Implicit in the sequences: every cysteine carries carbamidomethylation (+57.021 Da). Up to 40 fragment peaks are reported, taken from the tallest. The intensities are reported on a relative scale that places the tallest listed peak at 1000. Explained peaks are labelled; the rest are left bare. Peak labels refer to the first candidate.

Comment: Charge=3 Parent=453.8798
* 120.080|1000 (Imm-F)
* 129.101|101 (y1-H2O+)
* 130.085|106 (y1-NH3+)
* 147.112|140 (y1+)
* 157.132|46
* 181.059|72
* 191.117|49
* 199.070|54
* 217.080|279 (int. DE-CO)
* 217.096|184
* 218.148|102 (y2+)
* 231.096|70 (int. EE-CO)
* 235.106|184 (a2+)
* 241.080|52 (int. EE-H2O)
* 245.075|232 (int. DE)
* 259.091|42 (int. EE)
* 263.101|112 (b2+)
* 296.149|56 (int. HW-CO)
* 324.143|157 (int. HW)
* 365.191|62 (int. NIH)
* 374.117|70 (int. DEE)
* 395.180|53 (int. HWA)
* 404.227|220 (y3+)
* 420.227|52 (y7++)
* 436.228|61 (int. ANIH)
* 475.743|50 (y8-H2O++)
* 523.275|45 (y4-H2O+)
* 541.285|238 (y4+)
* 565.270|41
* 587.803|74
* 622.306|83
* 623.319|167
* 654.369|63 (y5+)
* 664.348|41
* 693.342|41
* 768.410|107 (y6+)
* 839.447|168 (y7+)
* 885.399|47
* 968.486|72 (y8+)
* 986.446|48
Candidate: FDEEANIHWAK (confidence 0.99)
Formula: C62H86N16O19; Precursor error: -5.8 ppm; Matched intensity: 80%; Order taken from the database: F1-D2

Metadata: Digest: trypsin. Fragmentation by HCD; spectra measured on Orbitrap Fusion Lumos.